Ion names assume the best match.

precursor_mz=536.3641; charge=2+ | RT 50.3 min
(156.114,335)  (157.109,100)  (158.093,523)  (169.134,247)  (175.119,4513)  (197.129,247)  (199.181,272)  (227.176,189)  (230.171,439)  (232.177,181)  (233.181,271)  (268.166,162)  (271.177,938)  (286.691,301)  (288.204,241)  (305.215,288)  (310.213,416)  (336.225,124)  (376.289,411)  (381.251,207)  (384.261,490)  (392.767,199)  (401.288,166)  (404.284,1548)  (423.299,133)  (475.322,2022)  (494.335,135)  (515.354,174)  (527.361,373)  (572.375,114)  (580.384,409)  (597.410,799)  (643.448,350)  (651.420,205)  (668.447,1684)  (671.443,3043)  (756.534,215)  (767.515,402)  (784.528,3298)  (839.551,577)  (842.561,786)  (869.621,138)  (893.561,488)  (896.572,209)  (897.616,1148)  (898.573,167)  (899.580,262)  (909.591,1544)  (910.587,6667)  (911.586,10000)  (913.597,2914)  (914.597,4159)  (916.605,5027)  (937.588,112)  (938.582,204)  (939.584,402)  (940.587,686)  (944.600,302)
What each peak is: {"175.119": "y1+", "784.528": "b5+", "671.443": "b4+", "475.322": "b2+", "668.447": "y6+", "404.284": "b1+", "897.616": "b6+", "271.177": "y2-NH3+", "597.410": "y5+", "158.093": "y1-NH3+", "384.261": "y3-NH3+", "310.213": "int(PVL)", "376.289": "a1+", "580.384": "y5-NH3+", "527.361": "parent-H2O++", "643.448": "a4+", "305.215": "intact tag", "288.204": "y2+", "756.534": "a5+", "381.251": "int(APVL)", "651.420": "y6-NH3+", "401.288": "y3+", "268.166": "int(APV)", "869.621": "a6+", "423.299": "int(PVLI)", "572.375": "b3+", "157.109": "y1-H2O+"}
Best candidate: [+304.2071]-VAPVLIR
Conf.: 99%
Close rivals: none close
Mods: a TMTpro tag on the N-terminus
Mass error: -0.0 ppm
Bond coverage: 6 of 6
Residues the ladder does not order: none

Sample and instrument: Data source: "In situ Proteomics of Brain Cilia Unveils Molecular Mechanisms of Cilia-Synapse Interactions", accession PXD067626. Taxonomy: Mus musculus. Conditions of this sample: extract: streptavidin-enriched biotinylated proteins; fraction: fraction 10. Proteins were digested with trypsin. The technique used to fragment the peptides was HCD.